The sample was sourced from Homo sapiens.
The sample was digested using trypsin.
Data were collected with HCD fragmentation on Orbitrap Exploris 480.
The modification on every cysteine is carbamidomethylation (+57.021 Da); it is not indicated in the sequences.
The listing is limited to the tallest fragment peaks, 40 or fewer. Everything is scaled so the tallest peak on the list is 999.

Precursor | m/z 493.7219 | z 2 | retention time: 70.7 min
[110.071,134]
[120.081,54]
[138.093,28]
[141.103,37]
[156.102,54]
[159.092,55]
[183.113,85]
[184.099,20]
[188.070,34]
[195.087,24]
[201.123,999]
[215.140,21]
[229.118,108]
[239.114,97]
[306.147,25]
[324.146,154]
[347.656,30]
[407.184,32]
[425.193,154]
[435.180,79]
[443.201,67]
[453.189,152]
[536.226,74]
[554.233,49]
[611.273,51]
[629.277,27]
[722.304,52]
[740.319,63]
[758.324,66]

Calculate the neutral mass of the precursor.
The value is 985.429 Da, the product of (m/z − 1.00728) and 2.

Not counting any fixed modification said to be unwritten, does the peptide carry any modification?
No, none to report.

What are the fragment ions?
110.07,immonium H
159.09,immonium W
201.12,a2
229.12,b2
239.11,int. HT
306.15,y2
324.15,int. WH
425.19,y3-H2O
435.18,int. EWH-H2O
443.20,y3
453.19,int. EWH
554.23,int. EWHT
611.27,y4-H2O
629.28,y4
740.32,y5-H2O
758.32,y5

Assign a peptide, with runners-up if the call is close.
DLEWHTW
Estimated confidence: 95%

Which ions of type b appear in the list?
b2.

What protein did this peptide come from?
Maltase-glucoamylase (MGAM, O43451), residues 1145 to 1151.

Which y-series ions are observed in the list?
y2, y3, y4 and y5.

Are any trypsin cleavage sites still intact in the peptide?
None.